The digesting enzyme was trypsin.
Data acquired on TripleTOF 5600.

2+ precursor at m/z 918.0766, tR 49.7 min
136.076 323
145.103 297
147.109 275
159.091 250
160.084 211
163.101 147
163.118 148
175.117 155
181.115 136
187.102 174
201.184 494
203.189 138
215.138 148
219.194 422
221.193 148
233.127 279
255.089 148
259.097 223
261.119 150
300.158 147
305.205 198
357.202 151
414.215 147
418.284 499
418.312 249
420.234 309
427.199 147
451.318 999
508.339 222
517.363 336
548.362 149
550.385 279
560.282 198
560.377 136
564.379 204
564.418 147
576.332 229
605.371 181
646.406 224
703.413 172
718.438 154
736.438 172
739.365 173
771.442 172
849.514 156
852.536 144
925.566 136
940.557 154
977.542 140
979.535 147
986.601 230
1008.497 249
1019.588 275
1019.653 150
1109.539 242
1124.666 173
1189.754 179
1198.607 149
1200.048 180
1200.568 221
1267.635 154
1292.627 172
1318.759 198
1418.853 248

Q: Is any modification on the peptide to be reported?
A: Yes (an iTRAQ 8-plex tag on the N-terminus and an iTRAQ 8-plex tag on K12).

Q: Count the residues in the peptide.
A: The peptide is 12 residues long.

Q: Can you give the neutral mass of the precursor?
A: The m/z less the proton mass (1.00728), all multiplied by 2, is 1834.139 Da.

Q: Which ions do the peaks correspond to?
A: y1 (451.318), y2 (550.385), y4 (736.438), y7 (1019.653), y9 (1189.754), b2 (517.363), b3 (646.406), b7 (986.601), y4-H2O (718.438)

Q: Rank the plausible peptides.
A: [iTRAQ8plex]-LVEGLGILGEVK[iTRAQ8plex], 99%

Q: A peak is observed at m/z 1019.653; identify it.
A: The peak at m/z 1019.653 belongs to y7, i.e. the last 7 residues (GILGEVK), charge 1+.

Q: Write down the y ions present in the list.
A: y1, y2, y4, y7 and y9.